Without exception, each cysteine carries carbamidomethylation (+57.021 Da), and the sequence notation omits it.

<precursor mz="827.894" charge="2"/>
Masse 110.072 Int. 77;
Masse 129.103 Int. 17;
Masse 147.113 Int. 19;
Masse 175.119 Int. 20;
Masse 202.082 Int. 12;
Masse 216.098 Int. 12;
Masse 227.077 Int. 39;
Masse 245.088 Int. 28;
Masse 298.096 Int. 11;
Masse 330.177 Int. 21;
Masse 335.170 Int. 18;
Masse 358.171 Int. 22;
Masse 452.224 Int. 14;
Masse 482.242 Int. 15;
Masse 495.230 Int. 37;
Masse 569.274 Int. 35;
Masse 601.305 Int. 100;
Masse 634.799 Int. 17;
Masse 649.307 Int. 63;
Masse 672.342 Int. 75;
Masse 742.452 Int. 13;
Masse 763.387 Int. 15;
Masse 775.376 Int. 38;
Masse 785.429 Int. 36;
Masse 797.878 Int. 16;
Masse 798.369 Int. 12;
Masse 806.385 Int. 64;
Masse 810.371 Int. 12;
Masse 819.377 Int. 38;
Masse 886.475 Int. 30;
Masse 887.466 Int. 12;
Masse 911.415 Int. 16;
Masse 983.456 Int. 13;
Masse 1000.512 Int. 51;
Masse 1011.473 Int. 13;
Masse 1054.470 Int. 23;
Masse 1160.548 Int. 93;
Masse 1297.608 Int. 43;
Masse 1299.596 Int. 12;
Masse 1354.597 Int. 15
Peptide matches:
#1 [Carbamyl]-SNIHCNTIAPNAGSR	0.99
Molecular formula: C65H107N25O24S
Monoisotopic mass: 1653.7642 Da
Cleavages seen: 9 of 14
Precursor neutral mass: 1653.773 Da
Residues the ladder does not order: S1-N2, P10-S14
Peak assignments:
601.31 → y(6)
1160.55 → y(11)
110.07 → immonium H
672.34 → y(7)
649.31 → y(12)^2
1000.51 → y(10)
1297.61 → y(12)
227.08 → b(2)-18
819.38 → parent-17^2
495.23 → b(4)
785.43 → y(8)
886.48 → y(9)
245.09 → b(2)
1054.47 → b(9)
358.17 → b(3)
330.18 → a(3)
175.12 → y(1)
216.10 → int NT
298.10 → int HC

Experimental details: Sample from Homo sapiens. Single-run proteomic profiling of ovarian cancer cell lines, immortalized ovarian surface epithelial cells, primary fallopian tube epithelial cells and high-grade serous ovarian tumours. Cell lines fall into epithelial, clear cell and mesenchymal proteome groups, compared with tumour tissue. Peptides were generated by digestion with trypsin. The peptide ions were fragmented by HCD.